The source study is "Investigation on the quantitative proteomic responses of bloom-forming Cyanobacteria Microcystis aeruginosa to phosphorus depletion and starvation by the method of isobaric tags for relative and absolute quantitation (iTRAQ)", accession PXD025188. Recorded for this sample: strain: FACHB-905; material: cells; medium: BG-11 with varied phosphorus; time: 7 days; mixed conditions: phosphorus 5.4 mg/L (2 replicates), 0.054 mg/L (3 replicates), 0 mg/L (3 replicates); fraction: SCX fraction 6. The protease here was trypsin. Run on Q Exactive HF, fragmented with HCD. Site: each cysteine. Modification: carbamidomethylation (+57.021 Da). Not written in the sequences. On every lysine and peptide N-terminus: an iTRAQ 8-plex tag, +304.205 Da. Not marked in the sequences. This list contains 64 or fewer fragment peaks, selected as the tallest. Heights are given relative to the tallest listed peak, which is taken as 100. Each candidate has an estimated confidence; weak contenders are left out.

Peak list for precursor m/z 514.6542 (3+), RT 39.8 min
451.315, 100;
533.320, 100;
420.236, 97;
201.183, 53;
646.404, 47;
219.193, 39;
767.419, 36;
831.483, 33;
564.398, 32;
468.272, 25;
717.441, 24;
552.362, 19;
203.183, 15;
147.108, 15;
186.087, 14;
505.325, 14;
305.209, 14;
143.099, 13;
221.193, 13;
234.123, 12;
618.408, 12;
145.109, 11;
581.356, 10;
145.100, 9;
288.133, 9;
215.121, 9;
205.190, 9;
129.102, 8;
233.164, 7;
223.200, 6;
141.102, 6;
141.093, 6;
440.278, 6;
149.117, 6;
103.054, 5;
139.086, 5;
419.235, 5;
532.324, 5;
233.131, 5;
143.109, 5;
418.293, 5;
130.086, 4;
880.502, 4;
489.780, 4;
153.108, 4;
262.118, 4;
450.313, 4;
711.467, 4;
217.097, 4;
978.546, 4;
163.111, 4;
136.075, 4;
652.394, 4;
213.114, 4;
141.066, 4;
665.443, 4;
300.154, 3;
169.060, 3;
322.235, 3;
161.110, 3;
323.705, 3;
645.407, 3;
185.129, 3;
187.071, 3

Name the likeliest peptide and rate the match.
{"DLIANFLK": "99%"}

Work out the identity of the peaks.
451.32 [y1 +K] | 564.40 [y2 +L] | 711.47 [y3 +F] | 420.24 [b1 +D] | 533.32 [b2 +L] | 646.40 [b3 +I] | 717.44 [b4 +A] | 831.48 [b5 +N] | 978.55 [b6 +F] | 618.41 [a3] | 185.13 [internal IA] | 186.09 [internal AN] | 234.12 [internal NF-CO] | 262.12 [internal NF] | 305.21 [tag ion]

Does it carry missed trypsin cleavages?
No.

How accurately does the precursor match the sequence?
Compared with the calculated m/z (514.6552), the error amounts to -2.0 ppm.

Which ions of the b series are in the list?
b1, b2, b3, b4, b5 and b6.